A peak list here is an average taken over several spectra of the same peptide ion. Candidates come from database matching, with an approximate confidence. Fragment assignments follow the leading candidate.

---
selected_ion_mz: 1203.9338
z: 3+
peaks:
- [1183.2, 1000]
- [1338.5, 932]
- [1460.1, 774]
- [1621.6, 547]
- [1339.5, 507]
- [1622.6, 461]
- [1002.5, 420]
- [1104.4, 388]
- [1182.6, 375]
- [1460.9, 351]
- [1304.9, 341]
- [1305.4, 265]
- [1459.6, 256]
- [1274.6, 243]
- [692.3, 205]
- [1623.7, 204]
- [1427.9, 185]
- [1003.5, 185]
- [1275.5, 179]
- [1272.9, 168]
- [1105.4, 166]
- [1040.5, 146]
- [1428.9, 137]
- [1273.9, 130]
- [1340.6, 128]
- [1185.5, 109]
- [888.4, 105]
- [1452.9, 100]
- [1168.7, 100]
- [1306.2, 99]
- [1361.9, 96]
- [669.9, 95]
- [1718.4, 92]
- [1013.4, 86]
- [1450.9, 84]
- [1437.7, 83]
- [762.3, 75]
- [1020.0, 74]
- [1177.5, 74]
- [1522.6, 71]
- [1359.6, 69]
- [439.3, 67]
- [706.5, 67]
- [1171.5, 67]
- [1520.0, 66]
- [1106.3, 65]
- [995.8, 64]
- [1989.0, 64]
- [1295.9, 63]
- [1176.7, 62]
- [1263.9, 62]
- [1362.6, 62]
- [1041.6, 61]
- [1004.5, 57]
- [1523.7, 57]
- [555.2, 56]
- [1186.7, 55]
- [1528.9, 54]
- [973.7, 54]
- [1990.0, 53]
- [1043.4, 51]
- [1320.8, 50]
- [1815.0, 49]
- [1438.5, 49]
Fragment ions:
- 1104.4: y10
- 1338.5: y12 +PH
- 669.9: y12^2
- 1437.7: y13 +V
- 1989.0: y18
- 1304.9: y23^2
- 1361.9: y24^2 +N
- 1460.1: y26^2 +PV
- 973.7: y26^3
- 555.2: b5
- 692.3: b6 +H
- 888.4: b8 +PV
- 1002.5: b9 +N
- 1359.6: b12 +PPY
- 1522.6: b13 +Y
- 1621.6: b14 +V
- 1185.5: b21^2
- 1452.9: b26^2
- 1718.4: b31^2
- 1450.9: y26-18^2
- 1003.5: b9 M+1
- 1105.4: y10 M+1
- 1339.5: y12 M+1
- 1438.5: y13 M+1
- 1523.7: b13 M+1
- 1622.6: b14 M+1
- 1990.0: y18 M+1
First choice: Q[Gln->pyro-Glu]C[Carbamidomethyl]IVAHPVNPPYYVPLVELVPHPETAPATM[Oxidation]DR
Confidence in the match: 0.90
Bonds covered: 13 of 31 | Source protein: Lambda-crystallin homolog (Cryl1, Q811X6) | Location: 140-171 | Species: Rattus norvegicus | Residues the ladder does not order: Q1-A5, P7-V8, P10-Y12, P15-L19, P23-A26, P27-D31

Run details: The sample material stems from Rattus norvegicus. Method used for fragmentation: CID. The fragment scans are low resolution (about ±0.5 m/z).